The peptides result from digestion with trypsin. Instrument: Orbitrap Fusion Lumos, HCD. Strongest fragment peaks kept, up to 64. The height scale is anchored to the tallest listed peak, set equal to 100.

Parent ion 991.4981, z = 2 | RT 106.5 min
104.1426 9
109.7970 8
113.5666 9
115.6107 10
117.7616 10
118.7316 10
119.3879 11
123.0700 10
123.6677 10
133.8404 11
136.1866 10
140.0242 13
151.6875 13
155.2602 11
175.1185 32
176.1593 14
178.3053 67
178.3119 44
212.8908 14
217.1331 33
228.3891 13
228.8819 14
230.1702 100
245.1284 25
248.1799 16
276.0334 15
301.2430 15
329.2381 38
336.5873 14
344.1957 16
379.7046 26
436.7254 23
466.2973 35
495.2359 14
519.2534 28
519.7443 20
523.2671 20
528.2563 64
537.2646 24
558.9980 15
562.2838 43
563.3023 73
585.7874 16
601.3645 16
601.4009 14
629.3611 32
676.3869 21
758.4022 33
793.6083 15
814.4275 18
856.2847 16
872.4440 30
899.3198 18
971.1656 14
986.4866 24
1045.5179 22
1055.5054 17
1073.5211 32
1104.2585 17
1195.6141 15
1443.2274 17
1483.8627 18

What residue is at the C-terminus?
Methionine, i.e. M.

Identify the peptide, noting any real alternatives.
(tmt)-VHYENNSPFLTITSM
P(correct): 99%
Competing matches: n/a

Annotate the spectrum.
230.1702 -> cleaved tag; 528.2563 -> b7-H2O^2+; 329.2381 -> b1; 466.2973 -> b2; 758.4022 -> b4; 1073.5211 -> b7; 629.3611 -> b3; 872.4440 -> b5; 986.4866 -> b6; 537.2646 -> b7^2+; 1045.5179 -> a7; 1055.5054 -> b7-H2O; 585.7874 -> b8^2+; 601.3645 -> a3; 301.2430 -> a1

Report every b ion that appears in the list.
b1, b2, b3, b4, b5, b6, b7 and b8.

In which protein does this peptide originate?
Dolichyl-diphosphooligosaccharide--protein glycosyltransferase subunit 1 (Rpn1, Q91YQ5), residues 217 to 231.

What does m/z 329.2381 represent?
The signal at m/z 329.2381 is annotated b1: the first residue (V), charge 1+.

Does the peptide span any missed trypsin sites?
No missed sites.